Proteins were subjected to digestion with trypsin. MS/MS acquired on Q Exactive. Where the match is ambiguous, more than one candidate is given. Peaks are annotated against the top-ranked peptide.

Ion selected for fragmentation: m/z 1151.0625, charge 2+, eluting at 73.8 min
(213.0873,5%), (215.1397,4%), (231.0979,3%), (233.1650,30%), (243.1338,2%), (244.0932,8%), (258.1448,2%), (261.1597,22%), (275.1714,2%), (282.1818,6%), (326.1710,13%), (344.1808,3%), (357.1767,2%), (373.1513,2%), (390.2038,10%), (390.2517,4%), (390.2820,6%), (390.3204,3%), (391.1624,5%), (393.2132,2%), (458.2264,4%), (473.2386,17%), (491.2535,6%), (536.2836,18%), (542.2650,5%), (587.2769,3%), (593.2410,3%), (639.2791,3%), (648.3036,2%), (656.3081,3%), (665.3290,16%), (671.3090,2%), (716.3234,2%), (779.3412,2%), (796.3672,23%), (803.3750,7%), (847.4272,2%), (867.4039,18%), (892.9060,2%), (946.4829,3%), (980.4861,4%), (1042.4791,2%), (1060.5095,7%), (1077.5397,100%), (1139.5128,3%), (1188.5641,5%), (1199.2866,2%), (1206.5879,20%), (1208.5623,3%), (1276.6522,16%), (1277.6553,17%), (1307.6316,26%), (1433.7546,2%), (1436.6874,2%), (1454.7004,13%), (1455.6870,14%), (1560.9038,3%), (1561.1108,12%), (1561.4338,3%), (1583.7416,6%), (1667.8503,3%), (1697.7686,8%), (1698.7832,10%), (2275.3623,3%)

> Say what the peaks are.
275.1714 [y2], 536.2836 [y4], 665.3290 [y5], 796.3672 [y6], 867.4039 [y7], 980.4861 [y8], 1077.5397 [y9], 1206.5879 [y10], 1307.6316 [y11], 1454.7004 [y12], 1583.7416 [y13], 261.1597 [b2], 390.2038 [b3], 491.2535 [b4], 847.4272 [b7], 258.1448 [y2-NH3], 648.3036 [y5-NH3], 779.3412 [y6-NH3], 1060.5095 [y9-NH3], 1188.5641 [y10-H2O], 1436.6874 [y12-H2O], 473.2386 [b4-H2O], 233.1650 [a2], 213.0873 [internal ET-H2O], 215.1397 [internal TL], 231.0979 [internal ET], 243.1338 [internal IE], 244.0932 [internal NE], 282.1818 [internal PLA], 326.1710 [internal IET-H2O], 344.1808 [internal IET], 357.1767 [internal LNE], 373.1513 [internal NEF-H2O], 391.1624 [internal NEF], 458.2264 [internal ETLN], 542.2650 [internal PLAME], 656.3081 [internal PLAMEN]

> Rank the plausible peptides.
FIETLNEFTEPLAMENFQK
Assignment confidence: confident

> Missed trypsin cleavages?
It has none.

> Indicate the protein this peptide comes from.
GTP cyclohydrolase FolE2 (folE2, A0AAE6M998, Treponema phagedenis), residues 76 to 94 (not unique: other genes encoding it, 1).

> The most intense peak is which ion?
m/z 1077.5397 = y9; the last 9 residues (PLAMENFQK), charge 1+.

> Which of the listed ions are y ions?
y2, y4, y5, y6, y7, y8, y9, y10, y11, y12 and y13.